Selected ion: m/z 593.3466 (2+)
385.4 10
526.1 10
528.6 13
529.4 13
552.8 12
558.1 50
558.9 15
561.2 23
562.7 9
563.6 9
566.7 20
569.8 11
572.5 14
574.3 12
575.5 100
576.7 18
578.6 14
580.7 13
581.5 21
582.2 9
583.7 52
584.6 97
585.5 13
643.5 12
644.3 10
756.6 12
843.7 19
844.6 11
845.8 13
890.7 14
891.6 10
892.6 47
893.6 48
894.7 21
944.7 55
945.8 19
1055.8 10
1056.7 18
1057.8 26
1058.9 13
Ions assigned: precursor-H2O²⁺ 584.6 | y8 944.7 | y9 1057.8 | y7 843.7 | y8 M+1 945.8 | y9 M+1 1058.9 | y6 756.6 | y5 643.5 | y7 M+1 844.6 | y3 385.4
Candidate: KITSLEEPIR
P(correct): 99%
Mods: none; Calculated monoisotopic mass: 1184.6765 Da; Mass error: +1.8 ppm; Matched intensity: 30%; Residues the ladder does not order: P8-R10

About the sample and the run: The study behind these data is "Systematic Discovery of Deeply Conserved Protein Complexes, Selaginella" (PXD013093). The specimen is from Selaginella moellendorffii. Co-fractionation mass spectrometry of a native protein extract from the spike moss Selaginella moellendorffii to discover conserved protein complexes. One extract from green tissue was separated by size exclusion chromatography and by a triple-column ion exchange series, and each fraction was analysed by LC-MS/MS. Proteolytic enzyme: trypsin. Instrument | Orbitrap Fusion Lumos. Fragments were measured at unit resolution, so match them within 0.5 m/z.